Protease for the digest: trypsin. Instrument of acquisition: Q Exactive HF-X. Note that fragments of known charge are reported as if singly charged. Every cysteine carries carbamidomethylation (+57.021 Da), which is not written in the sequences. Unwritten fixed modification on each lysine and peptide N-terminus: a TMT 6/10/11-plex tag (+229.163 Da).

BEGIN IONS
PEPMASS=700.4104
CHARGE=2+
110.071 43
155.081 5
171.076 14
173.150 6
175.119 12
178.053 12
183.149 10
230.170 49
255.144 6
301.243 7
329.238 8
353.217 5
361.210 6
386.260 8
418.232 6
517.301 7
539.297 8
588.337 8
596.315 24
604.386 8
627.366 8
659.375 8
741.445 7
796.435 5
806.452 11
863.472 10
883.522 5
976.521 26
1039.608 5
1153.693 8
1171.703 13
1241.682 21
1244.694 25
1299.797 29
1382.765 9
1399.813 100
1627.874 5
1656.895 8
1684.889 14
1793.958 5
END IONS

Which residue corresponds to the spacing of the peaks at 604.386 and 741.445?
Observed difference: 137.059. Matching residue: histidine (H). Residue mass: 137.059.

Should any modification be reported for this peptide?
Negative.

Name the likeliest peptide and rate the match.
1. VGCLHDLK [0.95]

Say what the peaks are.
604.386 is y3; 741.445 is y4; 329.238 is b1; 386.260 is b2; 659.375 is b4; 796.435 is b5; 301.243 is a1; 1399.813 is p; 110.071 is imm H; 230.170 is cleaved tag

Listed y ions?
y3 and y4.

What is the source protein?
Protein PTHB1 (BBS9, Q3SYG4), residues 335 to 342.

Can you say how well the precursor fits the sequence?
Calculation gives m/z 700.4102, hence an error of +0.2 ppm.